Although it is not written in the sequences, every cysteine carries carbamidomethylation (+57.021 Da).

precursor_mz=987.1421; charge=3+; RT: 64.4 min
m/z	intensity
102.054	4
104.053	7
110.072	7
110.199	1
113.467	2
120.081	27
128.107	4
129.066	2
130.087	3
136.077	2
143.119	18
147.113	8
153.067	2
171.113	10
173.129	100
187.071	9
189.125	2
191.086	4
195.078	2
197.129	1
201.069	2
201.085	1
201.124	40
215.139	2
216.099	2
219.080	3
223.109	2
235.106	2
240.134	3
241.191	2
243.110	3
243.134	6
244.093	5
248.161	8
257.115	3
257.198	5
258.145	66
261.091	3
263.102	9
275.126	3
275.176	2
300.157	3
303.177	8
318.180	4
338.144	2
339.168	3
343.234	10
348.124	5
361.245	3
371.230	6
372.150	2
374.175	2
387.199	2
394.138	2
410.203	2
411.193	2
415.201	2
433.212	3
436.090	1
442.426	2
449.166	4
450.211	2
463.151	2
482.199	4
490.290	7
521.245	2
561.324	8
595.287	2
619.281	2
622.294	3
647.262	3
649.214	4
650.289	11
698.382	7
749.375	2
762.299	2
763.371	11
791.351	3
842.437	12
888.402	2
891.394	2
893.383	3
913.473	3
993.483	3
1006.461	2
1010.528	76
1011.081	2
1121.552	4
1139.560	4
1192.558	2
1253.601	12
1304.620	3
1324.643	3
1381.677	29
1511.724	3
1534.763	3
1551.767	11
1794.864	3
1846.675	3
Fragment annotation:
* 173.129 = a2
* 1010.528 = y10
* 258.145 = b3
* 201.124 = b2
* 1381.677 = y14
* 120.081 = F immonium
* 143.119 = internal-IG-28
* 1253.601 = y12
* 842.437 = y8
* 1551.767 = y16
* 343.234 = y3-18
* 171.113 = internal-IG
* 263.102 = internal-FD
* 187.071 = internal-DA
* 248.161 = y2
* 147.113 = y1
* 561.324 = y5
* 104.053 = M immonium
* 490.290 = y4
* 698.382 = y6
* 110.072 = H immonium
* 371.230 = b4
* 243.134 = internal-EL
* 348.124 = internal-SME
* 244.093 = internal-NE
* 102.054 = E immonium
* 1139.560 = y11
* 1121.552 = y11-18
* 318.180 = internal-GLF
* 191.086 = internal-SM-28
* 449.166 = internal-FDAD
* 1324.643 = y13
* 913.473 = y9
* 261.091 = internal-ME
* 300.157 = internal-LEG
* 240.134 = b3-18
* 219.080 = internal-SM
* 1534.763 = y16-17
* 361.245 = y3
* 243.110 = internal-GAN
* 130.087 = y1-17
* 338.144 = internal-HAE
* 215.139 = internal-IT
* 521.245 = internal-PAGSHA
* 888.402 = b9-18
* 463.151 = internal-DSME
* 235.106 = internal-FD-28
* 201.069 = internal-SM-18
* 372.150 = internal-GANE
* 216.099 = internal-AGS
* 374.175 = internal-MEL
* 450.211 = internal-PAGSH
* 129.066 = internal-GA
* 197.129 = internal-IT-18
* 201.085 = internal-AE
Sequence: SIGLFDADSMELEGLGANEPAGSHAEITK
Assignment confidence: 0.99
PTMs: none | Molecular formula: C126H199N33O47S | Theoretical neutral mass: 2958.3917 Da | Error: +4.3 ppm | Share of listed intensity explained: 82% | Cleavages seen: 17 of 28 | Observed mass: 2958.404 Da | Order not fixed by the main ion series: S1-I2, F5-E13, G14-L15, G22-S23

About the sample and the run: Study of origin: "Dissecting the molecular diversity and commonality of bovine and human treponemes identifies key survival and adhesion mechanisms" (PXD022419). Conditions of this sample: material: cell pellet. Digestion of the proteins employed trypsin. MS instrument: Q Exactive.